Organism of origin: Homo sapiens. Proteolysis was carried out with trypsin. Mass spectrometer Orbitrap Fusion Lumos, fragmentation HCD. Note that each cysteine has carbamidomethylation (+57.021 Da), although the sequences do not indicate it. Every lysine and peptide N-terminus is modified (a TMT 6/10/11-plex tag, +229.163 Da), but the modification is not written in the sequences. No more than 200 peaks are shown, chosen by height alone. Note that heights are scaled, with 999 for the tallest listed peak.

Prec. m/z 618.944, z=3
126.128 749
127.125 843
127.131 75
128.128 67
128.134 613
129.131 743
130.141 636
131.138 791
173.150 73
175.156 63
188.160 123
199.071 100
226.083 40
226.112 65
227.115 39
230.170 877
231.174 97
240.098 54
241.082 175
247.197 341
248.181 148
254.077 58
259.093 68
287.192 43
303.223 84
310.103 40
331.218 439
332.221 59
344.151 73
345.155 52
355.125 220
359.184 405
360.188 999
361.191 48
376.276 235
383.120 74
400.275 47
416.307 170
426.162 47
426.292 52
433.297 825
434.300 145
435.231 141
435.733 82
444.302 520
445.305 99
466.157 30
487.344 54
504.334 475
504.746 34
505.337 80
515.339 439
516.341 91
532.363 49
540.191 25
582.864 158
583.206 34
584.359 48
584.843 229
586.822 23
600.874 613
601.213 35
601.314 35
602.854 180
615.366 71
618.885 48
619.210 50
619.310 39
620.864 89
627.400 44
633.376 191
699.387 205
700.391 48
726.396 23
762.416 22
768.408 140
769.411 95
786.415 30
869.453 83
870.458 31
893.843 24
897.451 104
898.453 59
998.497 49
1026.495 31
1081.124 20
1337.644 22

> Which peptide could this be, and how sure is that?
TIAS(ph)DS(ph)EEEAGK
Conf.: confident

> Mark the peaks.
126.128  reporter ion
127.125  reporter ion
127.131  reporter ion
128.128  reporter ion
128.134  reporter ion
129.131  reporter ion
130.141  reporter ion
131.138  reporter ion
230.170  whole tag
231.174  whole tag isotope
303.223  a1
331.218  b1
332.221  b1 isotope
376.276  y1
416.307  a2
426.292  b2-H2O
433.297  y2
434.300  y2 isotope
444.302  b2
445.305  b2 isotope
487.344  a3
504.334  y3
505.337  y3 isotope
515.339  b3
516.341  b3 isotope
584.359  b4-H3PO4
615.366  y4-H2O
633.376  y4
699.387  b5-H3PO4
700.391  b5-H3PO4 isotope
762.416  y5

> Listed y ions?
y1, y2, y3, y4 and y5.

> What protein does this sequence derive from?
Protein IWS1 homolog (IWS1, Q96ST2), residues 435 to 446.

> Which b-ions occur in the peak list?
b1, b2 and b3.

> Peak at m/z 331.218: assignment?
mz=331.218; ion=b1; description=the first residue (T), charge 1+